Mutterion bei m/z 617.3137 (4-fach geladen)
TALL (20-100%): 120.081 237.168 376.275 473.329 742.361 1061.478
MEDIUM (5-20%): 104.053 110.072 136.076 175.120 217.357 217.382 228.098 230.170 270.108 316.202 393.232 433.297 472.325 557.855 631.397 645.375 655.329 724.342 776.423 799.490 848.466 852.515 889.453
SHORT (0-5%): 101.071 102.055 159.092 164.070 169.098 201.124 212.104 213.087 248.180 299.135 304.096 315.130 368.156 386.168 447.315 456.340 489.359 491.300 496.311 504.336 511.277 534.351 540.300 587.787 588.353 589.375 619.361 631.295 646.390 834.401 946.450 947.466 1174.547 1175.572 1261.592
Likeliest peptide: [TMT6plex]-YFDSFGDLSSASAIMGN[Deamidated]PK[TMT6plex]
Confidence: 99%
PTMs: a TMT 6/10/11-plex tag on the N-terminus, deamidation on N17 and a TMT 6/10/11-plex tag on K19
Molecular formula: C105[13C]8H170N22[15N]2O35S
Calculated mass: 2465.2190 Da
Share of listed intensity explained: 67%
Cleavages seen: 12 of 18
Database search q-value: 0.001
Precursor neutral mass: 2465.226 Da
Ions assigned: imm(M) = 104.053; imm(F) = 120.081; imm(Y) = 136.076; internal LS = 201.124; internal N[Deamidated]P = 213.087; cleaved tag = 230.170; y2(2+) = 237.168; internal GN[Deamidated]P = 270.108; internal MGN[Deamidated] = 304.096; y1 = 376.275; b1 = 393.232; y2 = 473.329; b2 = 540.300; y3 = 588.353; y4 = 645.375; b3 = 655.329; b4-H2O = 724.342; b4 = 742.361; y5 = 776.423; b6 = 946.450; b7 = 1061.478; b9 = 1261.592

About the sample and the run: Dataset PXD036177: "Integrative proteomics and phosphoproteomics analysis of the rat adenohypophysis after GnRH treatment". Sample organism: Rattus norvegicus. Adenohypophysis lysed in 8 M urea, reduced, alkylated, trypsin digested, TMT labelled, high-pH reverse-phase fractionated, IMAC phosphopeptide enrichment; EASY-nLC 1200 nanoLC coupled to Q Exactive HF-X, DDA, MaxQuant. Recorded for this sample: material: adenohypophysis; multiplexed conditions: negative control and GnRH (gonadorelin) treated. Enzyme: trypsin. Fragmentation mode: HCD.